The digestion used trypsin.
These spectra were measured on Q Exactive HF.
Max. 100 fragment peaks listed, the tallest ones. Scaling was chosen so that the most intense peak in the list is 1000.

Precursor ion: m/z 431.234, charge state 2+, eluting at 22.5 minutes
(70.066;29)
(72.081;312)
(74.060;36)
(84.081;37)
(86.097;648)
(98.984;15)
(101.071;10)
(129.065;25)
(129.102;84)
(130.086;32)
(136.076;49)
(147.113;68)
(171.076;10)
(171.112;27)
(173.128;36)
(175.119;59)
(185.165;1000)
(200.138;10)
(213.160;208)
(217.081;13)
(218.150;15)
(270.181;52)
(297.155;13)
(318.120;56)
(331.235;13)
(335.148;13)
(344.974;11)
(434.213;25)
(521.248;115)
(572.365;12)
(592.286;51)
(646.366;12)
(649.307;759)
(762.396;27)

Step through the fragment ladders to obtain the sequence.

At charge 2+, a precursor m/z of 431.234 gives a neutral mass of 860.453 Da.

y series read C-terminus first; origin at water plus a proton (19.018):
y1 175.119: +156.101 = R
y2 335.148: +160.029 = C(+57.02)
y3 434.213: +99.065 = V
y4 521.248: +87.035 = S
y5 592.286: +71.038 = A
y6 649.307: +57.021 = G
y7 762.396: +113.089 = L/I
Gap between the last y ion and the whole peptide (MH+): 99.06 = V

Stepping through the b ions from the N-terminus, beginning from a proton (1.007):
b2 213.160: +212.153 = a gap that could be L/I + V
b3 270.181: +57.021 = G

Record: peptide VIGASVC[Carbamidomethyl]R, matched; mass 860.454 Da, calculated. The steps do not tell L from I, so the letters chosen there are not shown by the ladders.

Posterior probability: 99%
Ions assigned:
175.119 y1
335.148 y2
434.213 y3
521.248 y4
592.286 y5
649.307 y6
762.396 y7
213.160 b2
270.181 b3
318.120 y2-NH3
185.165 a2
101.071 int. GA-CO
129.065 int. GA
171.112 int. IG
72.081 imm(V)
86.097 imm(L/I)